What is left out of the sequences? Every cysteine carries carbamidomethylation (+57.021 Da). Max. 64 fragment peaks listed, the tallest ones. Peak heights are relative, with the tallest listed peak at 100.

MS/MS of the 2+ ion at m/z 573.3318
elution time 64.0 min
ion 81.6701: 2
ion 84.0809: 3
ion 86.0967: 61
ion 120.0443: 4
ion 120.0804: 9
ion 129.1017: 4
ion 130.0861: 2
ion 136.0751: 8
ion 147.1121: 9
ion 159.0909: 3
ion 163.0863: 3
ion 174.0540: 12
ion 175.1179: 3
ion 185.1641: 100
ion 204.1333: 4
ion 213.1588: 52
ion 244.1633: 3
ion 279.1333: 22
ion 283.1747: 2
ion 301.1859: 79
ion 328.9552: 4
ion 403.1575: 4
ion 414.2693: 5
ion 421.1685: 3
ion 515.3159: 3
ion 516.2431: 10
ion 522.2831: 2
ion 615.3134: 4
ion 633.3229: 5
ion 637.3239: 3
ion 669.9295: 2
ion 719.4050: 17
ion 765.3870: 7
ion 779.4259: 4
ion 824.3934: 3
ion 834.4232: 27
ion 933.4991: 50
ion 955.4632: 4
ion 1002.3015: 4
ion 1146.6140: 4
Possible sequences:
- VIVDGFTLPGK	0.99
PTMs: none
Formula: C54H88N12O15
Share of listed intensity explained: 73%
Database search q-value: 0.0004
Organism: Paramecium tetraurelia
Precursor neutral mass: 1144.649 Da
Ions assigned:
a2 185.1641
y3 301.1859
imm(L/I) 86.0967
b2 213.1588
y9 933.4991
y7 719.4050
imm(F) 120.0804
y1 147.1121
y4 414.2693
y1-H2O 129.1017
y2 204.1333
y5 515.3159
internal DGFT 421.1685
imm(K-NH3) 84.0809
y3-H2O 283.1747
y1-NH3 130.0861

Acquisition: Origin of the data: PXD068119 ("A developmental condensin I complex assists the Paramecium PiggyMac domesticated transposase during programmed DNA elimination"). The biological material was derived from Paramecium tetraurelia. Peptides were produced with trypsin as the protease. Spectra from timsTOF Pro 2.